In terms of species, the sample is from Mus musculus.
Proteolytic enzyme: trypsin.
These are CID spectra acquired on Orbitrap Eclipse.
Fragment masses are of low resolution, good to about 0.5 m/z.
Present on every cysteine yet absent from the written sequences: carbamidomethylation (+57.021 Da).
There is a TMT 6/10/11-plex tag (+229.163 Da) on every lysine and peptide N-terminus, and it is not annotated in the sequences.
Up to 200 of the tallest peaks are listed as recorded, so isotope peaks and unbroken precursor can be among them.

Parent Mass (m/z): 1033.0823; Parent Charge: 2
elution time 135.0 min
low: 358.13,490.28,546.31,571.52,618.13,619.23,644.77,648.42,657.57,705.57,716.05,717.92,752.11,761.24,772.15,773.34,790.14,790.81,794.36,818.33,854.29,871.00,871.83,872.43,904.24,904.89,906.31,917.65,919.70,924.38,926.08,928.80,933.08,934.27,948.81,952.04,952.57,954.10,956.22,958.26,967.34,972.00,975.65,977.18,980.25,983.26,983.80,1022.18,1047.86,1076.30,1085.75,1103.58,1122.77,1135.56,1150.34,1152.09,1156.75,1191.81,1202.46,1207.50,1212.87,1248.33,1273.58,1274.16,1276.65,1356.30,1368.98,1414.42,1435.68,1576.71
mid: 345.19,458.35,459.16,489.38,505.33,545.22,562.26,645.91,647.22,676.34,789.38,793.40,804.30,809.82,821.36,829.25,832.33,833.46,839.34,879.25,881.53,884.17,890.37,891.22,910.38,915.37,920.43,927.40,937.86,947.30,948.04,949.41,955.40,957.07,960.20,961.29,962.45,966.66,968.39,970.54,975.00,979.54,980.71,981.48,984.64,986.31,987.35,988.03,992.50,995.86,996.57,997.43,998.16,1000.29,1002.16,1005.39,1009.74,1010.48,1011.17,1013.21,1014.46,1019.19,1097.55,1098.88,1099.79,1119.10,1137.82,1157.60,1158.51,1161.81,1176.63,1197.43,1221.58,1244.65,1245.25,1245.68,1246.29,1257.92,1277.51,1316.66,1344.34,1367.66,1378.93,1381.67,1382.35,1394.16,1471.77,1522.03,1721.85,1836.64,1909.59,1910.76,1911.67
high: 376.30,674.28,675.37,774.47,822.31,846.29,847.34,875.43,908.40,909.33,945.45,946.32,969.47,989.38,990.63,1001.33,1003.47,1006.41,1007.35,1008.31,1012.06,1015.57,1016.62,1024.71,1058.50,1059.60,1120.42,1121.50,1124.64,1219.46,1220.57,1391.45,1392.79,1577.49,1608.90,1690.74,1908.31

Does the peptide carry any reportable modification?
No modification to report.

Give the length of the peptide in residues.
The peptide is 15 residues long.

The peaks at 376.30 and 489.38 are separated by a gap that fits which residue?
Delta = 113.08; match: leucine or isoleucine (L/I) (residue mass 113.08).

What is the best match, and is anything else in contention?
DLSEFSVIVGNGEIK (confident)

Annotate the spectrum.
b1 = 345.19, y1-18 = 358.13, y1 = 376.30, y2 = 489.38, y2 iso1 = 490.28, b3 = 545.22, b3 iso1 = 546.31, y3 = 618.13, b4 = 674.28, y4 = 675.37, y4 iso1 = 676.34, y5 = 789.38, b5 = 821.36, y6 = 846.29, b6-18 = 890.37, b6 = 908.40, y7 = 945.45, y7 iso1 = 946.32, b7-18 = 989.38, b7 = 1007.35, y8 = 1058.50, b8 = 1120.42, y9 = 1157.60, b9 = 1219.46, y10 = 1244.65, b10 = 1276.65, y11 = 1391.45, b13 = 1576.71

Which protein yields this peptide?
Kinesin heavy chain isoform 5A (Kif5a, P33175), residues 557 to 571.

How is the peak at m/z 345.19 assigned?
The m/z 345.19 peak is b1, meaning the first residue (D), charge 1+.

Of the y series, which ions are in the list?
y1, y2, y3, y4, y5, y6, y7, y8, y9, y10 and y11.

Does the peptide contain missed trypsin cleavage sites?
No, none.